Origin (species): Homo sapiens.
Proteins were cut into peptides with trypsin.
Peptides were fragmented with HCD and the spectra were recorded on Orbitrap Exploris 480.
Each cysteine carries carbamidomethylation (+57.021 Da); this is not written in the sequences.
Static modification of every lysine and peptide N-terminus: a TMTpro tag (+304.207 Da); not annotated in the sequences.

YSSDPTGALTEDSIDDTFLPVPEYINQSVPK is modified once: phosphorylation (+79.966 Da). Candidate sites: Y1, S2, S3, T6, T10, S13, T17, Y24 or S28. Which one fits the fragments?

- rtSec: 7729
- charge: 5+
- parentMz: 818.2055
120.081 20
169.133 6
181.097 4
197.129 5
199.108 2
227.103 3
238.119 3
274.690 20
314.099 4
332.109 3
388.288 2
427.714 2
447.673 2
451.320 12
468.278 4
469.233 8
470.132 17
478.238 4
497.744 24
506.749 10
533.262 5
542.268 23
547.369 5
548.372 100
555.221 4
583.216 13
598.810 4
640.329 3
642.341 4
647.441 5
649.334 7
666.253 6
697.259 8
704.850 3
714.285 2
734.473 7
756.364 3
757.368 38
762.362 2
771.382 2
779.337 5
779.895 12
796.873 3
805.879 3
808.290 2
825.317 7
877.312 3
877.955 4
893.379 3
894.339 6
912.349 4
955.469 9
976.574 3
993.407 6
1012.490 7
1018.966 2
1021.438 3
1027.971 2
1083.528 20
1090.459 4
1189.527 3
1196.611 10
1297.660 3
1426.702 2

Judged by y4 at 734.473 and y6 at 976.574, the fit is to Y24 and not to S28. The modification must be on Y24, not on T17, to fit y10^2+ at 779.895 and y12^2+ at 877.955. Localization to Y24 is in line with y10^2+ at 779.895 and y12^2+ at 877.955; localization to S13 is not. The modification is placed on Y24, which gives YSSDPTGALTEDSIDDTFLPVPEY(ph)INQSVPK.

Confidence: almost certain
Ion assignments:
- immonium F, 120.081
- int. PV-CO, 169.133
- int. PT-H2O, 181.097
- int. PV, 197.129
- int. PT, 199.108
- int. PE, 227.103
- y2^2+, 274.690
- int. EDS-H2O, 314.099
- int. EDS, 332.109
- y1, 451.320
- b1, 468.278
- int. PEY(ph), 470.132
- y2, 548.372
- int. PEY(ph)I, 583.216
- b3, 642.341
- y3, 647.441
- int. PVPEY(ph), 666.253
- int. PEY(ph)IN, 697.259
- y4, 734.473
- b4, 757.368
- y10-NH3^2+, 771.382
- int. PVPEY(ph)I, 779.337
- y10^2+, 779.895
- int. PEY(ph)INQ, 825.317
- y12^2+, 877.955
- b6, 955.469
- y6, 976.574
- b7, 1012.490
- b8, 1083.528
- b9, 1196.611
- b10, 1297.660
- b11, 1426.702